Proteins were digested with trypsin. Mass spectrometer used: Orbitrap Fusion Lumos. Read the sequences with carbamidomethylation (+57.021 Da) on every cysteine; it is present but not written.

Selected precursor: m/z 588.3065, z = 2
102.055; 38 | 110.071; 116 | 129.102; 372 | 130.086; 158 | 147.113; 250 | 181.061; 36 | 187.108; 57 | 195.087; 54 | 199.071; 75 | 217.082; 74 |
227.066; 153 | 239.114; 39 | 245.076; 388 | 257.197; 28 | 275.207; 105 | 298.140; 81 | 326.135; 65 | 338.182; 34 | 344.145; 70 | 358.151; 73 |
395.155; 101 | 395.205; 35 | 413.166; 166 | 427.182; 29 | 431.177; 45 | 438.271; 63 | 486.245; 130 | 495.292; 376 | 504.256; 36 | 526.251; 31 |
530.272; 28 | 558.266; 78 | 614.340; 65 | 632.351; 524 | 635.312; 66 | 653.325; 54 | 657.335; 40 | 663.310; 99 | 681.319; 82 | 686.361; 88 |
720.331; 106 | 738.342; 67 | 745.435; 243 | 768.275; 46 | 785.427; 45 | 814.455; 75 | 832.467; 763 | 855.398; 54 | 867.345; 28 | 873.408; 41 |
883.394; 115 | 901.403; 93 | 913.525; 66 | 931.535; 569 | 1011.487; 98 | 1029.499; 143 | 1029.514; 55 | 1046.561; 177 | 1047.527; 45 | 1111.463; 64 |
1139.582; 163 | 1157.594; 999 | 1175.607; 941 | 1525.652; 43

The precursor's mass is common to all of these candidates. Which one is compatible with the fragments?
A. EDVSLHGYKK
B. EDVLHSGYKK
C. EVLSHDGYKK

Option A, EDVSLHGYKK. The b and y ions that match come to 16 for A, 13 for B and 9 for C.

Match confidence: secure, 99%
Assigned peaks: precursor at 1175.607 | y7 at 832.467 | y8 at 931.535 | y5 at 632.351 | b2 at 245.076 | y4 at 495.292 | y1-H2O at 129.102 | y1 at 147.113 | y6 at 745.435 | y9 at 1046.561 | b4-H2O at 413.166 | y1-NH3 at 130.086 | b2-H2O at 227.066 | b9 at 1029.499 | int. HGYK at 486.245 | immonium H at 110.071 | b8-H2O at 883.394 | b7-H2O at 720.331 | y2 at 275.207 | b6-H2O at 663.310 | b9-H2O at 1011.487 | b8 at 901.403 | b6 at 681.319 | y7-H2O at 814.455 | a2 at 217.082 | int. HGY at 358.151 | b3 at 344.145 | b7 at 738.342 | y8-H2O at 913.525 | b3-H2O at 326.135 | y3 at 438.271 | int. VS at 187.108 | int. HG at 195.087 | a6 at 653.325 | b4 at 431.177 | a8 at 873.408 | a1 at 102.055 | int. SLHG at 395.205 | int. SLH at 338.182 | b5-H2O at 526.251 | y2-H2O at 257.197